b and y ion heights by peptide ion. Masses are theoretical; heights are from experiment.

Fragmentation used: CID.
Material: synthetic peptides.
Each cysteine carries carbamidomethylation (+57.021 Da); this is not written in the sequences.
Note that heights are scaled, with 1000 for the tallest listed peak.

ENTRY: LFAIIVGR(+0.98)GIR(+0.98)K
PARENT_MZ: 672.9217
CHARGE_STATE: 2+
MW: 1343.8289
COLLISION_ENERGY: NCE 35
mz & rel_int & Annotation \\
261.16 & 160 & b2+ \\
304.20 & 150 & y2+ \\
332.20 & 310 & b3+ \\
417.28 & 320 & y3+ \\
436.27 & 10 & b8++ \\
445.28 & 430 & b4+ \\
474.30 & 780 & y4+ \\
507.33 & 30 & y9++ \\
521.33 & 30 & b10++ \\
542.85 & 80 & y10++ \\
558.36 & 470 & b5+ \\
599.87 & 20 & b11++ \\
616.38 & 40 & y11++ \\
631.39 & 250 & y5+ \\
657.43 & 1000 & b6+ \\
688.41 & 900 & y6+ \\
714.45 & 220 & b7+ \\
787.48 & 580 & y7+ \\
871.54 & 390 & b8+ \\
900.56 & 520 & y8+ \\
928.56 & 130 & b9+ \\
1013.65 & 110 & y9+ \\
1041.65 & 250 & b10+ \\
1084.68 & 80 & y10+ \\
1198.73 & 340 & b11+ \\

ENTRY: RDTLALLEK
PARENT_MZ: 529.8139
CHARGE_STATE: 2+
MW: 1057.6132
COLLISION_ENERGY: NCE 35
mz & rel_int & Annotation \\
272.14 & 50 & b2+ \\
276.16 & 180 & y2+ \\
335.70 & 30 & b6++ \\
389.24 & 190 & y3+ \\
392.24 & 40 & b7++ \\
486.27 & 60 & b4+ \\
502.32 & 90 & y4+ \\
557.30 & 230 & b5+ \\
573.36 & 50 & y5+ \\
670.39 & 800 & b6+ \\
686.44 & 20 & y6+ \\
783.47 & 1000 & b7+ \\
787.49 & 80 & y7+ \\
902.52 & 40 & y8+ \\
912.51 & 890 & b8+ \\

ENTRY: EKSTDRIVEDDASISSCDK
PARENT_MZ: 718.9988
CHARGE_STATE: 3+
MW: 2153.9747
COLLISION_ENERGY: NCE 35
mz & rel_int & Annotation \\
255.10 & 10 & y4++ \\
258.14 & 30 & b2+ \\
262.14 & 20 & y2+ \\
345.18 & 30 & b3+ \\
355.16 & 70 & y6++ \\
415.72 & 30 & b7++ \\
422.17 & 80 & y3+ \\
434.20 & 30 & y8++ \\
446.22 & 20 & b4+ \\
465.26 & 40 & b8++ \\
491.71 & 60 & y9++ \\
509.20 & 330 & y4+ \\
529.78 & 90 & b9++ \\
549.22 & 40 & y10++ \\
561.25 & 90 & b5+ \\
587.29 & 240 & b10++ \\
596.23 & 1000 & y5+ \\
613.75 & 130 & y11++ \\
644.80 & 290 & b11++ \\
663.28 & 150 & y12++ \\
680.32 & 200 & b12++ \\
780.38 & 160 & b14++ \\
796.35 & 820 & y7+ \\
797.87 & 140 & y14++ \\
823.90 & 170 & b15++ \\
830.44 & 30 & b7+ \\
855.39 & 60 & y15++ \\
867.39 & 440 & y8+ \\
905.91 & 200 & y16++ \\
929.51 & 160 & b8+ \\
947.43 & 80 & b17++ \\
949.43 & 640 & y17++ \\
982.41 & 320 & y9+ \\
1004.94 & 150 & b18++ \\
1013.47 & 80 & y18++ \\
1097.44 & 160 & y10+ \\
1173.57 & 40 & b10+ \\
1226.48 & 260 & y11+ \\
1288.60 & 20 & b11+ \\
1359.64 & 10 & b12+ \\
1438.64 & 20 & y13+ \\

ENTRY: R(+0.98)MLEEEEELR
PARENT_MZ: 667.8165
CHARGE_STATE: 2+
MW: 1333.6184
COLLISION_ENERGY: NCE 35
mz & rel_int & Annotation \\
288.20 & 230 & y2+ \\
289.13 & 150 & b2+ \\
402.22 & 250 & b3+ \\
402.69 & 100 & y6++ \\
417.25 & 250 & y3+ \\
459.70 & 90 & b7++ \\
523.75 & 630 & y8++ \\
531.26 & 110 & b4+ \\
546.29 & 490 & y4+ \\
580.76 & 110 & b9++ \\
589.27 & 260 & y9++ \\
660.30 & 220 & b5+ \\
675.33 & 320 & y5+ \\
789.34 & 70 & b6+ \\
804.37 & 790 & y6+ \\
918.39 & 50 & b7+ \\
933.42 & 1000 & y7+ \\
1046.50 & 550 & y8+ \\
1047.43 & 250 & b8+ \\
1160.51 & 110 & b9+ \\
1177.54 & 160 & y9+ \\

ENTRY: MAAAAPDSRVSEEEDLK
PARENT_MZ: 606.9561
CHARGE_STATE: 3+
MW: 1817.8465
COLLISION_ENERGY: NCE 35
mz & rel_int & Annotation \\
203.08 & 50 & b2+ \\
260.20 & 20 & y2+ \\
274.12 & 60 & b3+ \\
317.16 & 20 & y5++ \\
345.16 & 60 & b4+ \\
375.22 & 10 & y3+ \\
381.68 & 20 & y6++ \\
416.20 & 110 & b5+ \\
474.73 & 50 & y8++ \\
485.74 & 40 & b10++ \\
504.27 & 20 & y4+ \\
513.25 & 30 & b6+ \\
529.26 & 30 & b11++ \\
552.78 & 30 & y9++ \\
593.78 & 100 & b12++ \\
596.30 & 300 & y10++ \\
628.28 & 180 & b7+ \\
633.31 & 20 & y5+ \\
653.81 & 30 & y11++ \\
658.30 & 50 & b13++ \\
702.34 & 540 & y12++ \\
715.31 & 20 & b8+ \\
722.82 & 60 & b14++ \\
737.85 & 320 & y13++ \\
762.35 & 40 & y6+ \\
773.37 & 360 & y14++ \\
780.34 & 80 & b15++ \\
808.89 & 1000 & y15++ \\
836.88 & 40 & b16++ \\
844.41 & 340 & y16++ \\
871.41 & 20 & b9+ \\
970.48 & 10 & b10+ \\

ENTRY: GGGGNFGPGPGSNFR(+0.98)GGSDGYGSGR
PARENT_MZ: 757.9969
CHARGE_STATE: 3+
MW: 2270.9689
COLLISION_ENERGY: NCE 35
mz & rel_int & Annotation \\
232.14 & 10 & y2+ \\
270.13 & 10 & y5++ \\
298.64 & 20 & y6++ \\
319.17 & 50 & y3+ \\
343.14 & 70 & b5+ \\
356.16 & 30 & y7++ \\
376.19 & 210 & y4+ \\
399.67 & 40 & y8++ \\
428.18 & 50 & y9++ \\
456.69 & 90 & y10++ \\
490.20 & 230 & b6+ \\
535.24 & 130 & y11++ \\
539.26 & 240 & y5+ \\
547.23 & 100 & b7+ \\
596.28 & 170 & y6+ \\
608.77 & 80 & y12++ \\
644.28 & 20 & b8+ \\
665.79 & 70 & y13++ \\
680.81 & 170 & b15++ \\
701.30 & 70 & b9+ \\
709.32 & 110 & b16++ \\
711.31 & 190 & y7+ \\
737.83 & 390 & b17++ \\
781.34 & 70 & b18++ \\
786.35 & 220 & y16++ \\
798.34 & 130 & y8+ \\
814.86 & 100 & y17++ \\
838.86 & 50 & b19++ \\
855.36 & 320 & y9+ \\
863.38 & 670 & y18++ \\
867.37 & 60 & b20++ \\
891.89 & 1000 & y19++ \\
912.38 & 750 & y10+ \\
942.41 & 80 & b12+ \\
948.90 & 120 & b21++ \\
965.43 & 240 & y20++ \\
977.41 & 50 & b22++ \\
1020.93 & 50 & b23++ \\
1022.45 & 60 & y21++ \\
1056.45 & 100 & b13+ \\
1069.47 & 60 & y11+ \\
1079.47 & 10 & y23++ \\
1203.52 & 80 & b14+ \\
1216.53 & 10 & y12+ \\
1360.60 & 60 & b15+ \\

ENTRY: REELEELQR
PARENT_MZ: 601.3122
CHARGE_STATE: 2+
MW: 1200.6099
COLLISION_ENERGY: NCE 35
mz & rel_int & Annotation \\
175.12 & 90 & y1+ \\
286.15 & 180 & b2+ \\
303.18 & 40 & y2+ \\
415.19 & 290 & b3+ \\
416.26 & 710 & y3+ \\
450.23 & 20 & b7++ \\
528.28 & 170 & b4+ \\
545.30 & 520 & y4+ \\
657.32 & 530 & b5+ \\
674.35 & 100 & y5+ \\
786.36 & 1000 & b6+ \\
787.43 & 750 & y6+ \\
899.45 & 430 & b7+ \\
916.47 & 270 & y7+ \\
1027.51 & 610 & b8+ \\
1045.52 & 370 & y8+ \\

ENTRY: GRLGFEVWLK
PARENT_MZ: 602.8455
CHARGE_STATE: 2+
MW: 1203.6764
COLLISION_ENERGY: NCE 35
mz & rel_int & Annotation \\
214.13 & 40 & b2+ \\
260.20 & 220 & y2+ \\
327.21 & 10 & b3+ \\
380.21 & 30 & b7++ \\
384.24 & 10 & b4+ \\
411.23 & 10 & y6++ \\
446.28 & 240 & y3+ \\
473.25 & 160 & b8++ \\
496.28 & 10 & y8++ \\
529.79 & 120 & b9++ \\
531.30 & 40 & b5+ \\
545.34 & 340 & y4+ \\
574.33 & 50 & y9++ \\
660.35 & 550 & b6+ \\
674.39 & 30 & y5+ \\
759.41 & 780 & b7+ \\
821.46 & 20 & y6+ \\
878.48 & 70 & y7+ \\
945.49 & 1000 & b8+ \\
991.56 & 130 & y8+ \\
1058.58 & 980 & b9+ \\

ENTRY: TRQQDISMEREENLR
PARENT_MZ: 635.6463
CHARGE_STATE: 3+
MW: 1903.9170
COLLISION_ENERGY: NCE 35
mz & rel_int & Annotation \\
258.16 & 40 & b2+ \\
288.20 & 30 & y2+ \\
330.67 & 10 & y5++ \\
386.21 & 30 & b3+ \\
402.25 & 150 & y3+ \\
408.72 & 240 & y6++ \\
415.21 & 20 & b7++ \\
473.24 & 40 & y7++ \\
480.73 & 20 & b8++ \\
514.27 & 50 & b4+ \\
531.29 & 130 & y4+ \\
538.76 & 30 & y8++ \\
582.28 & 130 & y9++ \\
623.30 & 60 & b10++ \\
629.30 & 1000 & b5+ \\
638.82 & 40 & y10++ \\
660.33 & 130 & y5+ \\
687.83 & 130 & b11++ \\
696.33 & 90 & y11++ \\
742.38 & 60 & b6+ \\
752.35 & 260 & b12++ \\
760.36 & 90 & y12++ \\
809.37 & 260 & b13++ \\
816.43 & 20 & y6+ \\
824.39 & 300 & y13++ \\
829.42 & 80 & b7+ \\
865.91 & 230 & b14++ \\
902.44 & 10 & y14++ \\
960.46 & 40 & b8+ \\
1089.50 & 60 & b9+ \\

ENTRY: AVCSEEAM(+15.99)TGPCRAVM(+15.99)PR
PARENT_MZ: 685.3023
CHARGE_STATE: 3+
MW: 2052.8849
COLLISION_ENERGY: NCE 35
mz & rel_int & Annotation \\
331.14 & 90 & b3+ \\
418.18 & 13 & b4+ \\
419.21 & 38 & y3+ \\
501.75 & 256 & y8++ \\
518.28 & 13 & y4+ \\
530.26 & 154 & y9++ \\
547.22 & 51 & b5+ \\
580.79 & 115 & y10++ \\
589.31 & 13 & y5+ \\
654.30 & 128 & y11++ \\
676.26 & 218 & b6+ \\
689.82 & 13 & y12++ \\
733.30 & 13 & b13++ \\
745.41 & 26 & y6+ \\
747.30 & 26 & b7+ \\
754.34 & 359 & y13++ \\
818.87 & 231 & y14++ \\
862.38 & 628 & y15++ \\
894.33 & 26 & b8+ \\
942.40 & 1000 & y16++ \\
995.38 & 38 & b9+ \\
1052.40 & 64 & b10+ \\

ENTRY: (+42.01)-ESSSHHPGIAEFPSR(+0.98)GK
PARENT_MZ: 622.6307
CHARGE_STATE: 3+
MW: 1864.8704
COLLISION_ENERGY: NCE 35
mz & rel_int & Annotation \\
204.13 & 110 & y2+ \\
259.09 & 40 & b2+ \\
273.16 & 20 & y5++ \\
346.12 & 40 & b3+ \\
346.69 & 140 & y6++ \\
354.14 & 20 & b6++ \\
361.22 & 30 & y3+ \\
402.67 & 50 & b7++ \\
411.21 & 30 & y7++ \\
431.18 & 200 & b8++ \\
433.16 & 20 & b4+ \\
446.73 & 50 & y8++ \\
448.25 & 50 & y4+ \\
487.72 & 600 & b9++ \\
503.27 & 30 & y9++ \\
523.24 & 460 & b10++ \\
531.78 & 40 & y10++ \\
545.30 & 730 & y5+ \\
570.22 & 140 & b5+ \\
580.31 & 760 & y11++ \\
587.76 & 1000 & b11++ \\
648.84 & 130 & y12++ \\
661.29 & 820 & b12++ \\
692.37 & 470 & y6+ \\
707.27 & 670 & b6+ \\
709.82 & 30 & b13++ \\
717.37 & 90 & y13++ \\
753.34 & 70 & b14++ \\
760.88 & 70 & y14++ \\
804.33 & 170 & b7+ \\
821.42 & 320 & y7+ \\
831.88 & 70 & b15++ \\
847.92 & 420 & y16++ \\
860.39 & 50 & b16++ \\
861.35 & 40 & b8+ \\
892.45 & 340 & y8+ \\
974.43 & 100 & b9+ \\
1005.54 & 30 & y9+ \\
1045.47 & 50 & b10+ \\
1062.56 & 20 & y10+ \\
1159.61 & 20 & y11+ \\
1174.51 & 30 & b11+ \\
1321.58 & 40 & b12+ \\

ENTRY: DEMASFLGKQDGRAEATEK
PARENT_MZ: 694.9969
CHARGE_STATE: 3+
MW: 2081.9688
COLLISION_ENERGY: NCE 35
mz & rel_int & Annotation \\
245.08 & 170 & b2+ \\
276.16 & 10 & y2+ \\
376.12 & 130 & b3+ \\
377.20 & 30 & y3+ \\
431.22 & 650 & y8++ \\
447.15 & 80 & b4+ \\
448.24 & 80 & y4+ \\
488.74 & 30 & y9++ \\
534.19 & 30 & b5+ \\
552.77 & 50 & y10++ \\
616.82 & 50 & y11++ \\
640.28 & 10 & b12++ \\
645.33 & 430 & y12++ \\
648.32 & 30 & y6+ \\
681.25 & 100 & b6+ \\
701.87 & 70 & y13++ \\
718.34 & 20 & b13++ \\
775.40 & 340 & y14++ \\
794.34 & 30 & b7+ \\
804.42 & 30 & y7+ \\
818.92 & 1000 & y15++ \\
853.89 & 20 & b16++ \\
854.44 & 400 & y16++ \\
861.44 & 50 & y8+ \\
904.42 & 30 & b17++ \\
919.96 & 600 & y17++ \\
968.94 & 230 & b18++ \\
976.47 & 20 & y9+ \\
979.46 & 20 & b9+ \\
1104.53 & 20 & y10+ \\
1107.51 & 10 & b10+ \\
1222.54 & 260 & b11+ \\